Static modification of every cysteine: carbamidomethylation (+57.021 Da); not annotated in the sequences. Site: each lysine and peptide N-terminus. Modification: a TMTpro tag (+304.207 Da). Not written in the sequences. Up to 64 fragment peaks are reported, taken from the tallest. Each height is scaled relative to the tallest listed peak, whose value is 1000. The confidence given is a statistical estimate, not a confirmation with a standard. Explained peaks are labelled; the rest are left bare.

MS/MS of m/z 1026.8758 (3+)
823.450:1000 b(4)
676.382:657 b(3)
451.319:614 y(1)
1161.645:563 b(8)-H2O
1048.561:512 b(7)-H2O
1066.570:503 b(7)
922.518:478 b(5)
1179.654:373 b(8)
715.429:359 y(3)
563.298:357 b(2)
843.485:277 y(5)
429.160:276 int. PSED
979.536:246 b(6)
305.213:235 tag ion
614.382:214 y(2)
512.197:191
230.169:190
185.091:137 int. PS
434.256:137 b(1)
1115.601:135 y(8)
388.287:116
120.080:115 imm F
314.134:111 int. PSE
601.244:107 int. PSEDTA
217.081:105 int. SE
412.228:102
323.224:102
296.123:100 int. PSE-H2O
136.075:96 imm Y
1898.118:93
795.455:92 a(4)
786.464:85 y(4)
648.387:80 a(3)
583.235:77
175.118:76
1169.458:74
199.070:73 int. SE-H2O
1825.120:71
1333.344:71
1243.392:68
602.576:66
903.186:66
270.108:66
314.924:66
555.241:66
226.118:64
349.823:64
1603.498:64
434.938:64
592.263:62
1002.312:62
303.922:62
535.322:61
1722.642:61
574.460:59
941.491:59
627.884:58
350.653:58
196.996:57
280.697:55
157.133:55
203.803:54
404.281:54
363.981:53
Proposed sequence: EELFVGSLPSEDTALAGSQGATYK (prob. 99%)
Modified residues: only the fixed ones
Theoretical neutral mass: 3077.6054 Da
Backbone bonds with an ion: 14 of 23
Precursor neutral mass: 3077.606 Da
Order taken from the database: P9-A16, G17-Q19

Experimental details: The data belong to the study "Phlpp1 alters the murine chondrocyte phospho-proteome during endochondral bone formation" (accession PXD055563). Sample source (organism): Mus musculus. Proteolysis was carried out with trypsin. Analysis was carried out on Orbitrap Fusion Lumos.